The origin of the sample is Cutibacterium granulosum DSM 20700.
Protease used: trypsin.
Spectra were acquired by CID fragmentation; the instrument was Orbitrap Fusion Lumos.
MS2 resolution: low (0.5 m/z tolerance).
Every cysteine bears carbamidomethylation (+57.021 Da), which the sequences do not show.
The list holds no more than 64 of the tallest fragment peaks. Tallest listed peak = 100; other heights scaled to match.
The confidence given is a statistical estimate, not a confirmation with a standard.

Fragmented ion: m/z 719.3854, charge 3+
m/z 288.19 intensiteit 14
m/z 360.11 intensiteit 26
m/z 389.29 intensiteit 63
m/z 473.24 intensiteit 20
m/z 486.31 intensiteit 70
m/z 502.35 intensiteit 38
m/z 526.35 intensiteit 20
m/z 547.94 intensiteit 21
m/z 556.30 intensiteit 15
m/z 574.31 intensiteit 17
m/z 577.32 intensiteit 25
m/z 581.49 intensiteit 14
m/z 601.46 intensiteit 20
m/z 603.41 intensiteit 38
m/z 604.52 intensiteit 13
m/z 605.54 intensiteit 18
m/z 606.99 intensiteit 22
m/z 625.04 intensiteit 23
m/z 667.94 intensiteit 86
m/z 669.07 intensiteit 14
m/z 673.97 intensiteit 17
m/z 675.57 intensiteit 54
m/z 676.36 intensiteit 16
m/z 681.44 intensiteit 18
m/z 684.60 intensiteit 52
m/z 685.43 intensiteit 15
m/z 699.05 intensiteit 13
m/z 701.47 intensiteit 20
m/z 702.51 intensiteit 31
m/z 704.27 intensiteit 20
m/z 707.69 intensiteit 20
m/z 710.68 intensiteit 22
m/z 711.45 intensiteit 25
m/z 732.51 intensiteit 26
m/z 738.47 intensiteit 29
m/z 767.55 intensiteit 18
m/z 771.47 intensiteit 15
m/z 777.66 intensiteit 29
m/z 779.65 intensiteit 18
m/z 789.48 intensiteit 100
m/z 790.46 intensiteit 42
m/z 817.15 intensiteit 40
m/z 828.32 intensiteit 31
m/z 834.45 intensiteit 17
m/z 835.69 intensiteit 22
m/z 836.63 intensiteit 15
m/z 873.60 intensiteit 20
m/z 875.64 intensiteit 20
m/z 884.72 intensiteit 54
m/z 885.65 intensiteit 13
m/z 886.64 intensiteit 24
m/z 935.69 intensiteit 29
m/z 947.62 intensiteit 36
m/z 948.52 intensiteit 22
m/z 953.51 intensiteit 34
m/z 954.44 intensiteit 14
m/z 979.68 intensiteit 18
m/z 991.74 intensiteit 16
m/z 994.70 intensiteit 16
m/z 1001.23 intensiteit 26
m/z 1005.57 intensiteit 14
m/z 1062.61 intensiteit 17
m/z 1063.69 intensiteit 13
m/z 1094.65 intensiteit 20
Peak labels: 789.48 = y7+, 389.29 = y3+, 884.72 = b17++, 675.57 = b13-H2O++, 684.60 = b13++, 790.46 = y7+ 13C, 603.41 = y5+, 502.35 = y4+, 947.62 = b9+, 828.32 = b16++, 777.66 = b15++, 732.51 = y6+, 711.45 = y13++, 948.52 = b9+ 13C, 547.94 = b10++, 1094.65 = b10+, 875.64 = b17-H2O++, 605.54 = y11++, 834.45 = b8+, 1062.61 = y10+, 991.74 = b19++, 771.47 = y7-H2O+, 1005.57 = y9+, 288.19 = y2+, 1063.69 = y10+ 13C, 604.52 = y5+ 13C
Best candidate: GLVAHQEVLFGSEGETLTIR, 0.99
Mods: none
Calculated monoisotopic mass: 2155.1273 Da
Error: +3.3 ppm
Bond coverage: 12 of 19
Protein: 4-hydroxy-tetrahydrodipicolinate reductase (dapB, U1EUW9)
Location: 190-209
Order not fixed by the main ion series: G1-E7, S12-E13